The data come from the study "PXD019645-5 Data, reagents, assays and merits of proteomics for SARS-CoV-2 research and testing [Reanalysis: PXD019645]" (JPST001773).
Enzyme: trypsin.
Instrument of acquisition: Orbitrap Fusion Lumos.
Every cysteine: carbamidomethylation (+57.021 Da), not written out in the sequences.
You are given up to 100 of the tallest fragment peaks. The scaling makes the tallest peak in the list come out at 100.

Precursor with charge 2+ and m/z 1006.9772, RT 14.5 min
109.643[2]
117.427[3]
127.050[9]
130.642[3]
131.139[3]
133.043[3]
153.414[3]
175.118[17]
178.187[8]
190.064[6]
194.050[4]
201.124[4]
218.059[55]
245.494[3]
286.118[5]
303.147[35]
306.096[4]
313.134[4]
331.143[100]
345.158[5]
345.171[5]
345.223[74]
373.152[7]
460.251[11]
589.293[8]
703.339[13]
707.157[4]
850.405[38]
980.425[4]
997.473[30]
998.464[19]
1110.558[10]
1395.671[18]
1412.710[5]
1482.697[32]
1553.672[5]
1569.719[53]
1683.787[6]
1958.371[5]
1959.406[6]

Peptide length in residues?
It has 18 residues.

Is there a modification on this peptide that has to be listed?
None.

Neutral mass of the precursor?
The value is 2011.940 Da, the product of (m/z − 1.00728) and 2.

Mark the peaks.
- 175.118: y1 +R
- 345.223: y3 +GL
- 460.251: y4 +D
- 589.293: y5 +E
- 703.339: y6 +N
- 850.405: y7 +F
- 997.473: y8 +F
- 1110.558: y9 +L
- 1395.671: y12 +GNN
- 1482.697: y13 +S
- 1569.719: y14 +S
- 218.059: b2 +CG
- 331.143: b3 +I
- 313.134: b3-18
- 133.043: a1
- 190.064: a2
- 303.147: a3
- 998.464: parent-17(2+)
- 201.124: int. LS

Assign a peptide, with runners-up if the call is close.
CGILSSGNNLFFNEDGLR
How sure: very strong

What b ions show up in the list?
b2 and b3.

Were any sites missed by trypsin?
No, none.

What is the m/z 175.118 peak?
At m/z 175.118 the ion is y1, which denotes the last residue (R), charge 1+.